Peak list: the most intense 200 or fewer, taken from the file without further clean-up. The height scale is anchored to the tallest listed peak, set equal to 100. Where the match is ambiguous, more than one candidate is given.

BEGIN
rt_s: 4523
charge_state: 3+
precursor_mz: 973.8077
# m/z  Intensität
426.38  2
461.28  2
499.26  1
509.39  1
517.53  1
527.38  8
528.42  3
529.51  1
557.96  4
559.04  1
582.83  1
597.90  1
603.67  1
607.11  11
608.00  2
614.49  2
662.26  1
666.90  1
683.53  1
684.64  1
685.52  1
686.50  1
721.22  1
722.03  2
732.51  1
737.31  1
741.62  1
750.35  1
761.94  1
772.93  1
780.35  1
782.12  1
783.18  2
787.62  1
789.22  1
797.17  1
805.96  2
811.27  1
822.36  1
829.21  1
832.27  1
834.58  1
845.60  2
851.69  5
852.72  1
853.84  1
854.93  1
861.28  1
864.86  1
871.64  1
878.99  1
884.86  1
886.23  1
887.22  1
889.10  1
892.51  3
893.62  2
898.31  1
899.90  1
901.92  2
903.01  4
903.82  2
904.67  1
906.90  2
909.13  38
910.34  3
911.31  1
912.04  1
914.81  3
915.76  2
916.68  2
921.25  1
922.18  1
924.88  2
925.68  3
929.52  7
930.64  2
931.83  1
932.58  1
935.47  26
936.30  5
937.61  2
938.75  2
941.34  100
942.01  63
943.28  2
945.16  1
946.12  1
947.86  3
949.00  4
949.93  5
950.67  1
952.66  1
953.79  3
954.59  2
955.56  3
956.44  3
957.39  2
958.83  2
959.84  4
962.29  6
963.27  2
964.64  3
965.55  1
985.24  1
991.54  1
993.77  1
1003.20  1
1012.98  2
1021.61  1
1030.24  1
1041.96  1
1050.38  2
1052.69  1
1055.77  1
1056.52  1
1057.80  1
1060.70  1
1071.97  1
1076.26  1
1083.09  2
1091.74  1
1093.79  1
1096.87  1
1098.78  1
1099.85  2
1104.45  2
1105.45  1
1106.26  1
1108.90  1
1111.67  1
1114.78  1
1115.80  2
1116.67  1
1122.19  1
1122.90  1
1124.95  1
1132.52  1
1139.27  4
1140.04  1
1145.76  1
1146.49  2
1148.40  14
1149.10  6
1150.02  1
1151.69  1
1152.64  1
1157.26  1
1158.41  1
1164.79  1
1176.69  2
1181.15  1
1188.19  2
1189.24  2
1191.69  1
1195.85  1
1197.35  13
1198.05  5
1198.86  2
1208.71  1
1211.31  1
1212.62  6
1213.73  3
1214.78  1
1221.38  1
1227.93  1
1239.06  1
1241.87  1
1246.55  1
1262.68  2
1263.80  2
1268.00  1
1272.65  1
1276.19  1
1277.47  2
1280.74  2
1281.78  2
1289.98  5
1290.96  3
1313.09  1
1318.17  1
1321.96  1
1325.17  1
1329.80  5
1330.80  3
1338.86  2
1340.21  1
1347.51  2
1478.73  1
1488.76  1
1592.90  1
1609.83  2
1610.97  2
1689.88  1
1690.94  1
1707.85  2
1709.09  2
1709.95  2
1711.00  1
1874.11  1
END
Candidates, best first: {"RLQESPS[Phospho]LSALSETQPPS[Phospho]PARPSVPK": 0.60, "RLQES[Phospho]PSLSALSETQPPS[Phospho]PARPSVPK": 0.30, "RLQESPSLS[Phospho]ALSETQPPS[Phospho]PARPSVPK": 0.10}
These differ only in where the modification sits.
Protein's organism: Mus musculus
Peak labels (best match):
607.11	y11^2
1707.85	b15
557.96	y11-H3PO4^2
845.60	b15-H2O^2
1289.98	b24-H3PO4^2
1329.80	b24-H2O^2
527.38	y5 or b4
1148.40	b21-H3PO4^2 or y22-H3PO4^2
1197.35	y22^2 or b21^2
941.34	prec-H3PO4^3

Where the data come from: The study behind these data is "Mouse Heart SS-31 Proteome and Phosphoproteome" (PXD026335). The sample was sourced from Mus musculus. Sample details: material: heart; extract: phosphopeptide enrichment (Fe-IMAC); method: LTQ Orbitrap Velos, CID ion trap MS/MS. Cleavage enzyme: trypsin. Fragmentation: CID. Fragments were measured at unit resolution, so match them within 0.5 m/z.